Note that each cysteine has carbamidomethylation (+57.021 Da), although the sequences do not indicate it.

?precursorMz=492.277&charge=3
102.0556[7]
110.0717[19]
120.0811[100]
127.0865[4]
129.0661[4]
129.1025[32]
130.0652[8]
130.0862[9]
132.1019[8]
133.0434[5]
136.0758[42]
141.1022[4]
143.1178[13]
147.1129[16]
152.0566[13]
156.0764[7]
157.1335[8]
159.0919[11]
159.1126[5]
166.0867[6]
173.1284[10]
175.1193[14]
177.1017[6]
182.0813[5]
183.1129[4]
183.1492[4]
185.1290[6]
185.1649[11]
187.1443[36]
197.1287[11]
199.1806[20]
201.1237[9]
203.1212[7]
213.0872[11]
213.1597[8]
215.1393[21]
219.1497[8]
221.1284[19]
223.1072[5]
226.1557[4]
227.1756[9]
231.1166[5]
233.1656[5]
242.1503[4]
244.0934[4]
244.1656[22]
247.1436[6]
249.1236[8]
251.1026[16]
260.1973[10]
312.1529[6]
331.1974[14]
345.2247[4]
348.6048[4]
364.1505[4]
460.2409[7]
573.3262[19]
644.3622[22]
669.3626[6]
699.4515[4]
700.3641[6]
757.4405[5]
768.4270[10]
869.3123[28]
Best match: ILTFDQLALESPK
Posterior probability: 0.99
Modified residues: none; Theoretical neutral mass: 1473.8079 Da; Bond coverage: 8 of 12; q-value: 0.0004; Protein match: Large ribosomal subunit protein eL18 (Rpl18, P35980); Residues: 120-132; Organism: Mus musculus; Neutral mass: 1473.809 Da; Residues the ladder does not order: T3-Q6
Interpreted peaks:
- 147.1129: y1
- 244.1656: y2
- 331.1974: y3
- 460.2409: y4
- 573.3262: y5
- 644.3622: y6
- 757.4405: y7
- 227.1756: b2
- 129.1025: y1-H2O
- 130.0862: y1-NH3
- 226.1557: y2-H2O
- 700.3641: b6-H2O
- 199.1806: a2
- 364.1505: internal TFD
- 102.0556: immonium E
- 120.0811: immonium F

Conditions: Sample: Mus musculus. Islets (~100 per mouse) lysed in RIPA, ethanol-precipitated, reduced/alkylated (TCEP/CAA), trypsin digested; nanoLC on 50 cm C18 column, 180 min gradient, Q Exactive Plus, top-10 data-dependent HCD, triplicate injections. The sample: strain: NOD; material: pancreatic islets. Enzyme: trypsin. Multiply charged fragments may be listed at their singly charged m/z, since the data were charge-deconvoluted.